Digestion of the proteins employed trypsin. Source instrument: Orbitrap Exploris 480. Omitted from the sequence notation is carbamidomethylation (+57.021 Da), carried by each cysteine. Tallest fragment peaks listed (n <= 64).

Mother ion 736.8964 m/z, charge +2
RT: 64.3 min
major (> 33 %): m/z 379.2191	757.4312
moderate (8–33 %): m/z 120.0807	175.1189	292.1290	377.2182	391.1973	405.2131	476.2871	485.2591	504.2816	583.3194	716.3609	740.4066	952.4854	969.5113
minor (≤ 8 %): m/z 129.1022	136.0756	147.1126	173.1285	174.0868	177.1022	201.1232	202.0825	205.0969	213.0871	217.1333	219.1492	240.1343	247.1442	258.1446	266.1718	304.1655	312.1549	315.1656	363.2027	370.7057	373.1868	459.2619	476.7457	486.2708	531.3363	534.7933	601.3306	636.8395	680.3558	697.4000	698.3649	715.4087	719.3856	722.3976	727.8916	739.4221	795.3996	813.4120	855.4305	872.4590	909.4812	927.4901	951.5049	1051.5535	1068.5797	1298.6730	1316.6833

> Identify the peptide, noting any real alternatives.
LSGFVPDPESLRR [near certain, 99%]

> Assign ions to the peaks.
175.12 y1 +R, 531.34 y4 +SLR, 757.43 y6 +PE, 379.22 y6²⁺, 872.46 y7 +D, 969.51 y8 +P, 485.26 y8²⁺, 1068.58 y9 +V, 534.79 y9²⁺, 636.84 y11²⁺ +GF, 680.36 y12²⁺ +S, 201.12 b2 +LS, 258.14 b3 +G, 405.21 b4 +F, 504.28 b5 +V, 601.33 b6 +P, 716.36 b7 +D, 813.41 b8 +P, 1298.67 b12, 739.42 y6-H2O, 740.41 y6-NH3, 370.71 y6-NH3²⁺, 855.43 y7-NH3, 951.50 y8-H2O, 952.49 y8-NH3, 476.75 y8-NH3²⁺, 1051.55 y9-NH3, 240.13 b3-H2O, 486.27 b5-H2O, 583.32 b6-H2O, 795.40 b8-H2O, 173.13 a2, 377.22 a4, 476.29 a5, 727.89 parent-H2O²⁺, 177.10 int(GF-CO), 205.10 int(GF), 213.09 int(PD), 219.15 int(FV-CO), 247.14 int(FV), 292.13 int(SGF), 304.17 int(GFV), 312.15 int(VPD), 391.20 int(SGFV), 120.08 Imm-F